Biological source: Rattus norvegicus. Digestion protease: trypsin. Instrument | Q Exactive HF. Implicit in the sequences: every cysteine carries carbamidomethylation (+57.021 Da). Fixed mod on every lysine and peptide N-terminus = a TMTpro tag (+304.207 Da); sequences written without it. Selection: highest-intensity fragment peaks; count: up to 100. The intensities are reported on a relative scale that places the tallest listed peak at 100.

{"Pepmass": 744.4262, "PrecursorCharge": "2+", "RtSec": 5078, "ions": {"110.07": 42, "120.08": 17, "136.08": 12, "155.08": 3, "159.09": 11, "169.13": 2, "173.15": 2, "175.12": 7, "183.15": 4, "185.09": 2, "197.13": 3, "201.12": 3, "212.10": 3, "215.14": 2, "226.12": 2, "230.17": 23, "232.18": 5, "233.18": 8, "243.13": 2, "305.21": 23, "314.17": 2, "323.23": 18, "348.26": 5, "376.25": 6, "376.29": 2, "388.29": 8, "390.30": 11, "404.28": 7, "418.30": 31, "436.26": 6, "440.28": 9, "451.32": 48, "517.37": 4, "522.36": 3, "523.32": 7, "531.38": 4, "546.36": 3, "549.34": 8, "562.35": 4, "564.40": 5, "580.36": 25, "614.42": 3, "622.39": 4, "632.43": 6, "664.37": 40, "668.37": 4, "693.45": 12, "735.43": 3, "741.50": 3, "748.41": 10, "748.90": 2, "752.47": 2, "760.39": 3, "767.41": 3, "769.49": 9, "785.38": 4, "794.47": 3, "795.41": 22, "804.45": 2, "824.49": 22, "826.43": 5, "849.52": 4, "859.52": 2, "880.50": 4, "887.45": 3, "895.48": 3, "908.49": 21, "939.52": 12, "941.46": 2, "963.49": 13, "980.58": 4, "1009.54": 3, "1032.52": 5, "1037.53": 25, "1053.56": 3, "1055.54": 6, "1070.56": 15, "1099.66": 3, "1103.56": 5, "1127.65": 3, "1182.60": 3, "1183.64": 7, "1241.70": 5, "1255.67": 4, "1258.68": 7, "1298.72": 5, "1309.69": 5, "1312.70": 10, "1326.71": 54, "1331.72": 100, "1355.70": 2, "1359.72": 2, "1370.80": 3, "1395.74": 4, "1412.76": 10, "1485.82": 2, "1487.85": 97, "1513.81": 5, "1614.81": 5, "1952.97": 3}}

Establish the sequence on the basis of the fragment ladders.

The precursor at m/z 744.4262, charge 2+, has a neutral mass of 1486.838 Da.

Stepping through the y ions from the C-terminus, beginning from water plus a proton (19.018):
y1 451.32: +432.30 = K(+304.21)
y2 580.36: +129.04 = E
y3 693.45: +113.09 = L/I
y4 824.49: +131.04 = M
y5 939.52: +115.03 = D
y6 1070.56: +131.04 = M
From: last y ion; to: whole peptide (MH+); difference: 417.29 = L/I with the terminal +304.21

With a proton (1.007) as the starting point, the b ladder from the N-terminus reads:
b1 418.30: +417.29 = L/I with the terminal +304.21
b2 549.34: +131.04 = M
b3 664.37: +115.03 = D
b4 795.41: +131.04 = M
b5 908.49: +113.08 = L/I
b6 1037.53: +129.04 = E
From: last b ion; to: whole peptide (MH+ - H2O); difference: 432.30 = K(+304.21)

matched_peptide = LMDMLEK; calculated_mass = 1486.838 Da. Note that the steps do not separate L from I.

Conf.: almost certain
Marked peaks: y1 at 451.32, y2 at 580.36, y3 at 693.45, y4 at 824.49, y5 at 939.52, y6 at 1070.56, b1 at 418.30, b2 at 549.34, b3 at 664.37, b4 at 795.41, b5 at 908.49, b6 at 1037.53, y2-H2O at 562.35, a1 at 390.30, a4 at 767.41, a5 at 880.50, a6 at 1009.54, p-H2O++ at 735.43, p at 1487.85, cleaved tag at 305.21